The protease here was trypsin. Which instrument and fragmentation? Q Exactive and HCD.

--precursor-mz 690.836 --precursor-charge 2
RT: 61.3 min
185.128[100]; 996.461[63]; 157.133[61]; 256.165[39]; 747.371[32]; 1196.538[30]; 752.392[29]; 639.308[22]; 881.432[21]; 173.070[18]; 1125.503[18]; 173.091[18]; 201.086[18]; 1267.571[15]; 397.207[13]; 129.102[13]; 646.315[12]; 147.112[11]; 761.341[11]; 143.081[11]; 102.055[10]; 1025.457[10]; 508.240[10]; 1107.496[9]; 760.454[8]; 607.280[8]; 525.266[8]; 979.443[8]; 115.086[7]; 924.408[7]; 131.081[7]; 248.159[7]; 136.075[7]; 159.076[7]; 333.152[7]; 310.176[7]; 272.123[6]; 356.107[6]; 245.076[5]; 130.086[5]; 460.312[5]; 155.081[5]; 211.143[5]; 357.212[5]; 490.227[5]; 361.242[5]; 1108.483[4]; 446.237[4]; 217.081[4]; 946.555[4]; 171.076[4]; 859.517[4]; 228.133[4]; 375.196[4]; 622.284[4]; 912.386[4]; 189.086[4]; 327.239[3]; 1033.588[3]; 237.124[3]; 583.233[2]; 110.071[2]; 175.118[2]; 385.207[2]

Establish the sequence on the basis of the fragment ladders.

The precursor at m/z 690.836, charge 2+, has a neutral mass of 1379.657 Da.

y series, reading in from the C-terminus, initial value water plus a proton (19.018):
y1 147.112: +128.094 = K
y2 310.176: +163.064 = Y
y3 397.207: +87.031 = S
y4 525.266: +128.059 = Q
y5 639.308: +114.042 = N
y6 752.392: +113.084 = L/I
y7 881.432: +129.040 = E
y8 996.461: +115.029 = tentatively D
y9 1125.503: +129.042 = E
y10 1196.538: +71.035 = A
y11 1267.571: +71.033 = A
Between the last y ion and the whole peptide (MH+): 113.09 = L/I

b ladder from the N-terminus, baseline proton = 1.007:
b2 185.128: +184.121 = perhaps A + L/I (order unknown)
b3 256.165: +71.037 = A
b4 385.207: +129.042 = E

The steps fix LAAE[115.029]ELNQSYK, where a mass stands for residues that they leave open. I and L are not distinguished.

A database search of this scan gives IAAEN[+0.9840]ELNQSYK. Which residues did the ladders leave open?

Gap 115.029 -> N[+0.9840] (115.027)
The whole peptide comes to 1379.657 Da, against 1379.657 measured.

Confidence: secure
Peak identities:
102.055,immonium E
115.086,internal-AA-CO
129.102,y1-H2O
130.086,y1-NH3
136.075,immonium Y
143.081,internal-AA
147.112,y1
157.133,a2
173.091,internal-AE-CO
185.128,b2
201.086,internal-AE
217.081,internal-EN[+0.9840]-CO
228.133,internal-LN
245.076,internal-EN[+0.9840]
256.165,b3
272.123,internal-AAE
310.176,y2
357.212,a4
385.207,b4
397.207,y3
508.240,y4-NH3
525.266,y4
622.284,y5-NH3
639.308,y5
752.392,y6
881.432,y7
979.443,y8-NH3
996.461,y8
1107.496,y9-H2O
1108.483,y9-NH3
1125.503,y9
1196.538,y10
1267.571,y11